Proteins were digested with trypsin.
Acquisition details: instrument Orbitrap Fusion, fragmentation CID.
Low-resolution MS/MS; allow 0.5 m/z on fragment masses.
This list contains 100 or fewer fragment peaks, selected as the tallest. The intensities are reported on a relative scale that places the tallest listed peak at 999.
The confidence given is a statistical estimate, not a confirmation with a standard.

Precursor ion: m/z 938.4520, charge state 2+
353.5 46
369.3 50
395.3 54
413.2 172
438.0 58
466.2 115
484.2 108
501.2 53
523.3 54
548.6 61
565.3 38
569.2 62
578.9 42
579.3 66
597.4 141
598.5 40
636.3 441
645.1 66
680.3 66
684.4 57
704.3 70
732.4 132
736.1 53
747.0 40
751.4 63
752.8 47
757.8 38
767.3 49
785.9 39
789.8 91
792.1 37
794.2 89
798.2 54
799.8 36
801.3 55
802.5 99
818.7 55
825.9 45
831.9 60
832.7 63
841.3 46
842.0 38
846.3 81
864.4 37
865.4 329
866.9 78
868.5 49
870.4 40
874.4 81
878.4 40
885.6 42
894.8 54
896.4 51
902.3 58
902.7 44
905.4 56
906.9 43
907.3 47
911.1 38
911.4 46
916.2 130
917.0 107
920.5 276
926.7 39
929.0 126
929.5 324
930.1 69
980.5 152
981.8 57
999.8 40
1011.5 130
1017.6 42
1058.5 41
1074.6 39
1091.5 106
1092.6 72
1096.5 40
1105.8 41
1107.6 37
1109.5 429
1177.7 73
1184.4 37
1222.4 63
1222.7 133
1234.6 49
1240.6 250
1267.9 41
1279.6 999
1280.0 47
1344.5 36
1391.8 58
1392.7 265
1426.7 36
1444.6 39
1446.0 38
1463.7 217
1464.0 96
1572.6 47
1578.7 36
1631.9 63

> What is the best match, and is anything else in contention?
PSLDAIGIEDNDGFKER - 99%

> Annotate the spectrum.
y11: 1279.6
y5: 636.3
y9: 1109.5
y7: 865.4
precursor-18^2: 929.5
y12: 1392.7
b12: 1240.6
y13: 1463.7
b4: 413.2
y8: 980.5
b6: 597.4
y10 or b12-18: 1222.7
y13^2: 732.4
b10: 1011.5
b5-18: 466.2
b5: 484.2
y9-18: 1091.5
y14^2: 789.8
y15^2: 846.3
y9-18 iso1: 1092.6
y6: 751.4
b9: 896.4
a9: 868.5
b9-18: 878.4
b6 iso1: 598.5
b14: 1444.6
b11-18: 1107.6
b14-18: 1426.7
y14: 1578.7

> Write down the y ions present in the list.
y5, y6, y7, y8, y9, y11, y12, y13, y14 and y15.

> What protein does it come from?
AAA domain-containing protein (AB1Y20_020639, A0AB34JVR8), residues 2 to 18.

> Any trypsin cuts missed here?
Number missed: 1, directly after K15.

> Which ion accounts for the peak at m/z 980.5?
For m/z 980.5, the assignment is y8: the last 8 residues (DNDGFKER), charge 1+.